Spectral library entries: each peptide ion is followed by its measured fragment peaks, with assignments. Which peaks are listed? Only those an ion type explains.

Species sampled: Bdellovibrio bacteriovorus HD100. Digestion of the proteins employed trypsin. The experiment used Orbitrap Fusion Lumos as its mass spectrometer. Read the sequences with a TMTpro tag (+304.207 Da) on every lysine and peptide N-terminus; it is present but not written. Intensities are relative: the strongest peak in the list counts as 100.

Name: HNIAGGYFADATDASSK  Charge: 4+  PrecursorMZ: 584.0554
278.662  37% b2^2
305.213  24% intact tag
334.139  14% internal-FAD
335.203  20% b3^2
370.721  14% b4^2
427.742  100% b6^2
442.273  19% b1
451.319  92% y1
509.275  76% b7^2
538.349  53% y2
618.329  15% b9^2
625.383  55% y3
669.400  14% b3
675.841  35% b10^2
740.441  14% b4
811.450  12% y5
Match probability: 0.99

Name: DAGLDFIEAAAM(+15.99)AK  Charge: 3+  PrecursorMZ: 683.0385
120.080  35% imm F
219.079  5% internal-AM(+15.99)
243.134  7% internal-IE
290.116  4% internal-AAM(+15.99)
303.200  4% y3-CH4SO^2
305.214  5% intact tag
335.198  6% y3^2
390.200  6% internal-FIE
420.240  5% b1
451.319  46% y1
491.280  4% b2
522.355  53% y2
548.300  16% b3
605.395  22% y3-CH4SO
661.381  17% b4
669.392  19% y3
676.432  18% y4-CH4SO
740.426  18% y4
747.463  7% y5-CH4SO
776.408  100% b5
811.464  8% y5
818.499  4% y6-CH4SO
882.503  4% y6
895.484  3% a6
923.475  87% b6
947.542  3% y7-CH4SO
948.546  3% y7-CH4SO 13C
1011.548  3% y7
1036.563  9% b7
1165.602  8% b8
Match probability: 0.99

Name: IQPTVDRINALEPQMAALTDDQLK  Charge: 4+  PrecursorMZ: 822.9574
286.174  2% internal-ALT
305.215  6% intact tag
357.158  4% internal-PQM
418.299  4% b1
451.319  31% y1
518.363  14% a2
546.356  100% b2
564.403  10% y2
643.409  3% b3
675.438  4% y3-NH3
692.461  2% y3
706.911  7% b10^2
763.451  8% b11^2
763.953  10% b11^2 13C
807.487  4% y4
827.975  37% b12^2
922.514  4% y5
923.516  4% y5 13C
940.531  16% b14^2
1023.567  5% y6
1041.565  4% b16^2
1042.071  8% b16^2 13C
Match probability: 0.99

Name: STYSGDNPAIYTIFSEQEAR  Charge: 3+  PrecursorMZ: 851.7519
169.097  13% internal-PA
246.156  10% y2
252.133  8% y4^2
258.108  6% internal-EQ
374.129  11% internal-SGDN
392.245  7% b1
493.292  11% b2
503.255  14% y4
632.295  12% y5
656.359  31% b3
719.329  30% y6
743.388  19% b4
800.410  8% b5
866.396  79% y7
915.436  43% b6
979.478  31% y8
1001.483  10% a7
1011.456  10% b7-H2O
1012.455  16% b7-NH3
1029.476  100% b7
1080.530  34% y9
1197.569  20% b9
1243.589  60% y10
1356.683  23% y11
Match probability: 0.99

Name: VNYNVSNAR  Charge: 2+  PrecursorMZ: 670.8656
229.130  9% y2-NH3
246.156  14% y2
273.119  6% internal-SNA
305.214  26% intact tag
343.172  22% y3-NH3
360.199  11% y3
376.288  39% a1
392.155  14% internal-NYN
404.283  64% b1
430.205  12% y4-NH3
447.231  24% y4
490.332  6% a2
491.225  10% internal-NYNV
518.325  50% b2
546.300  18% y5
643.314  20% y6-NH3
653.394  9% a3
660.341  23% y6
661.860  20% p-H2O^2
662.352  33% p-NH3^2
681.388  36% b3
767.438  8% a4
795.431  89% b4
823.405  31% y7
866.502  10% a5
894.498  31% b5
920.423  23% y8-NH3
937.447  100% y8
963.521  9% b6-H2O
981.533  15% b6
1095.573  12% b7
Match probability: 0.99